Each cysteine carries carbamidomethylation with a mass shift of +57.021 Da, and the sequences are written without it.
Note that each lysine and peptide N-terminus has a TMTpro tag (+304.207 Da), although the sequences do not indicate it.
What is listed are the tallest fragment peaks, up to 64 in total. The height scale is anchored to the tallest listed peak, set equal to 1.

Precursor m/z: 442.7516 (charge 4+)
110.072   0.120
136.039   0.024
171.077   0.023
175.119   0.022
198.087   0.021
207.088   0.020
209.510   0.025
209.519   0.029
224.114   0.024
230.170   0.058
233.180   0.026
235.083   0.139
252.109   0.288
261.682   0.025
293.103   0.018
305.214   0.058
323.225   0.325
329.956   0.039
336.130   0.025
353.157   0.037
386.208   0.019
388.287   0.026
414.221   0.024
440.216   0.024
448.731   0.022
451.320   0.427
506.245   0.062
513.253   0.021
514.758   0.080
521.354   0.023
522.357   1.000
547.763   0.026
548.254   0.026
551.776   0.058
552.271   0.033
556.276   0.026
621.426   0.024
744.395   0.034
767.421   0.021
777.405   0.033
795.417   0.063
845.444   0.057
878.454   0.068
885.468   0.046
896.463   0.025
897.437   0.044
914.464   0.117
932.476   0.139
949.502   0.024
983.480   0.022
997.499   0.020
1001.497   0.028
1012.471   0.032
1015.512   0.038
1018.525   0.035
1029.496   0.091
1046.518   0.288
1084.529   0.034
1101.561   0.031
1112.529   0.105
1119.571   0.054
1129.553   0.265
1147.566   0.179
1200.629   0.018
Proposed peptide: NHTSTSNTVAK
Match confidence: confident
Mods: only the fixed ones
Formula: C62[13C]14H128N18[15N]4O25
Calculated monoisotopic mass: 1766.9772 Da
Backbone bonds with an ion: 7 of 10
Protein: Caveolae-associated protein 2 (CAVIN2, A0A9F2N561)
Position in protein: 105-115
Order not fixed by the main ion series: N1-S4
Ion assignments: H immonium (110.07) | y2++ (261.68) | intact tag (305.21) | b5-H2O++ (414.22) | y1 (451.32) | b7-H2O++ (514.76) | y2 (522.36) | y3 (621.43) | b4 (744.40) | b5 (845.44) | b6-H2O (914.46) | b6 (932.48) | a7 (1018.53) | b7-NH3 (1029.50) | b7 (1046.52) | a8 (1119.57) | b8-H2O (1129.55) | b8 (1147.57)

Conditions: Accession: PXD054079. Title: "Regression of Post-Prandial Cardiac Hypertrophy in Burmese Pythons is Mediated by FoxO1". The sample derives from Python bivittatus. Sample details: material: heart ventricle tissue; mixed: pooled feeding timepoints (TMT multiplex). For digestion, trypsin was used. Mass spectrometer: Q Exactive HF-X. Multiply charged fragments may be listed at their singly charged m/z, since the data were charge-deconvoluted.